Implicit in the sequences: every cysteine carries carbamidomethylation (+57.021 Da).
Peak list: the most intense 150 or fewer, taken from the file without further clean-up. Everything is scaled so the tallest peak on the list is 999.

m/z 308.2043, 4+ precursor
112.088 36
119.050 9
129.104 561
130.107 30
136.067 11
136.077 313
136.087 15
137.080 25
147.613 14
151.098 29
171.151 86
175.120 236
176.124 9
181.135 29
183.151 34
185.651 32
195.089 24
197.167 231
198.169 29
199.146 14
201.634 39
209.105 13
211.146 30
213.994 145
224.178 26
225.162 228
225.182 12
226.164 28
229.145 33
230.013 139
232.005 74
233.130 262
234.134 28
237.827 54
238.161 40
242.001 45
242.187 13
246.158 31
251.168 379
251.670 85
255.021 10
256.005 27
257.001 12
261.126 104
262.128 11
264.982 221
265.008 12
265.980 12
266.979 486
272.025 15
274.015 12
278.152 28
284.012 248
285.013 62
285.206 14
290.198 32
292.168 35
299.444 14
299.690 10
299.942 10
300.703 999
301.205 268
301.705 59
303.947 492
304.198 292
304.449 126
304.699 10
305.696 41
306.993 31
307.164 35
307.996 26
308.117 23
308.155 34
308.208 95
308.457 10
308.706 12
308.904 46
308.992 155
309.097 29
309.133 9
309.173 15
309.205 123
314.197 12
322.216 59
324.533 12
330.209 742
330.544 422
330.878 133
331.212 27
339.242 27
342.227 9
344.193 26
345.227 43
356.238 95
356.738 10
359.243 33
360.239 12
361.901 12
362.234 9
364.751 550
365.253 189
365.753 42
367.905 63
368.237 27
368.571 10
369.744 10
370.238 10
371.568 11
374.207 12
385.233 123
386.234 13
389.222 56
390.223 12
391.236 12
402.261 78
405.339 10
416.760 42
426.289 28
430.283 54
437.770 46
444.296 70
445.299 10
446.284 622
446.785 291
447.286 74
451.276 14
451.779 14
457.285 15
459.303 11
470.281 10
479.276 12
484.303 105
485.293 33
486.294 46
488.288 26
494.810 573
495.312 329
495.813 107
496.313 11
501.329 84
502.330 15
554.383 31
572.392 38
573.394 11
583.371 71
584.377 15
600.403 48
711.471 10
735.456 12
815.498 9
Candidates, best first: {"KIPYKVVARR": "99%"}
Modified residues: none; Theoretical neutral mass: 1228.7768 Da; Mass error: +9.2 ppm; Share of listed intensity explained: 70%; Source protein: UDP-glucose 4-epimerase (GALE, Q14376); Measured neutral mass: 1228.788 Da; Residues the ladder does not order: A8-R9
What each peak is:
300.703,y5 2+
330.209,y8 3+
446.284,y7 2+
494.810,y8 2+
364.751,y6 2+
303.947,prec-NH3 4+
330.544,y8 3+ isotope
251.168,y4 2+
495.312,y8 2+ isotope
136.077,immonium Y
304.198,prec-NH3 4+ isotope
446.785,y7 2+ isotope
301.205,y5 2+ isotope
233.130,internal-PY-CO
175.120,y1
225.162,b2-NH3
365.253,y6 2+ isotope
330.878,y8 3+ 2nd isotope
304.449,prec-NH3 4+ 2nd isotope
385.233,y3-NH3
495.813,y8 2+ 2nd isotope
484.303,y4-NH3
261.126,internal-PY
356.238,b6-H2O 2+
171.151,internal-VV-CO
251.670,y4 2+ isotope
501.329,y4
402.261,y3
447.286,y7 2+ 2nd isotope
583.371,y5-NH3
367.905,y9 3+
322.216,b3-NH3
301.705,y5 2+ 2nd isotope
389.222,internal-PYK
600.403,y5
437.770,y7-NH3 2+
486.294,y8-NH3 2+
365.753,y6 2+ 2nd isotope
201.634,y3 2+
112.088,immonium R-NH3
292.168,internal-YK
183.151,internal-IP-CO
211.146,internal-IP
234.134,internal-PY-CO isotope
426.289,internal-VVAR
226.164,b2-NH3 isotope
339.242,b3
331.212,y8 3+ 3rd isotope
368.237,y9 3+ isotope
488.288,internal-PYKV
224.178,b2-H2O
137.080,immonium Y isotope
502.330,y4 isotope
584.377,y5-NH3 isotope
199.146,internal-VV
242.187,b2
386.234,y3-NH3 isotope
390.223,internal-PYK isotope
391.236,internal-YKV
314.197,y2-NH3
262.128,internal-PY isotope
496.313,y8 2+ 3rd isotope
368.571,y9 3+ 2nd isotope
711.471,y6-NH3
304.699,prec-NH3 4+ 3rd isotope
356.738,b6-H2O 2+ isotope
176.124,y1 isotope

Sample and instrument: The sample analysed here came from Homo sapiens. The protease used was trypsin. Fragmentation was carried out by HCD.